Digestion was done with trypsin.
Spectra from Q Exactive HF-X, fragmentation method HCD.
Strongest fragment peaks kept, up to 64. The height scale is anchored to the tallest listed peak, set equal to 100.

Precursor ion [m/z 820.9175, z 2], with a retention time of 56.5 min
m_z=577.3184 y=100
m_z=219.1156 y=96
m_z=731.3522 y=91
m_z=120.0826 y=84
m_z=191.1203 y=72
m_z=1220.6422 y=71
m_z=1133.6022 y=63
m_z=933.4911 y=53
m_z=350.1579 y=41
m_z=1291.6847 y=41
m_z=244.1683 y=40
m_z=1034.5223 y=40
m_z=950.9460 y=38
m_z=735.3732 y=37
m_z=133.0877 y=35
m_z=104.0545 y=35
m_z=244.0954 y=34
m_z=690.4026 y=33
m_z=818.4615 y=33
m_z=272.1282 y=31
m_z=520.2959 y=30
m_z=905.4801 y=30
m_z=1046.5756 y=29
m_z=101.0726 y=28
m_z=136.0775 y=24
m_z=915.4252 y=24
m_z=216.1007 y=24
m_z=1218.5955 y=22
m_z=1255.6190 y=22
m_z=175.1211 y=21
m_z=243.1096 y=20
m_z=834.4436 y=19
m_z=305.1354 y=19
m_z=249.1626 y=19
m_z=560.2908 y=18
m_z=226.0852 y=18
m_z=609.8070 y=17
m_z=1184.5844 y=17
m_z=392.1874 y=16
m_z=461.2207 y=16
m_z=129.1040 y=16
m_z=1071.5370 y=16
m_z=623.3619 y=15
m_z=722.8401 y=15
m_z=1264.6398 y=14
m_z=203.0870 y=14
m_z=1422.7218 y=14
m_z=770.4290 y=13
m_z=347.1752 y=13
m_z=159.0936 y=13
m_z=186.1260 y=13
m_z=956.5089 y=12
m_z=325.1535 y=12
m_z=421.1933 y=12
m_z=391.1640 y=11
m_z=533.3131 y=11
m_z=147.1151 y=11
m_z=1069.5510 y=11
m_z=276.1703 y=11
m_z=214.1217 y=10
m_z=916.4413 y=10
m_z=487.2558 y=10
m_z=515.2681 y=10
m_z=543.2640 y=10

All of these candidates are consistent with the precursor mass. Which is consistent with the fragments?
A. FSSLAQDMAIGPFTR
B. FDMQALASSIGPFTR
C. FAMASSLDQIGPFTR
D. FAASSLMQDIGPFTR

Result: C, FAMASSLDQIGPFTR. The number of matched b and y ions is 6 for A, 6 for B, 16 for C and 10 for D.

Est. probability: 0.99
Peak labels: 577.3184 [y5], 219.1156 [b2], 120.0826 [immonium F], 191.1203 [a2], 1220.6422 [y11], 1133.6022 [y10], 933.4911 [y8], 350.1579 [b3], 1291.6847 [y12], 104.0545 [immonium M], 244.0954 [internal-DQ], 690.4026 [y6], 818.4615 [y7], 520.2959 [y4], 1046.5756 [y9], 101.0726 [immonium Q], 216.1007 [internal-DQ-CO], 1218.5955 [b12], 175.1211 [y1], 560.2908 [y5-NH3], 203.0870 [internal-AM], 1422.7218 [y13], 421.1933 [b4], 276.1703 [y2]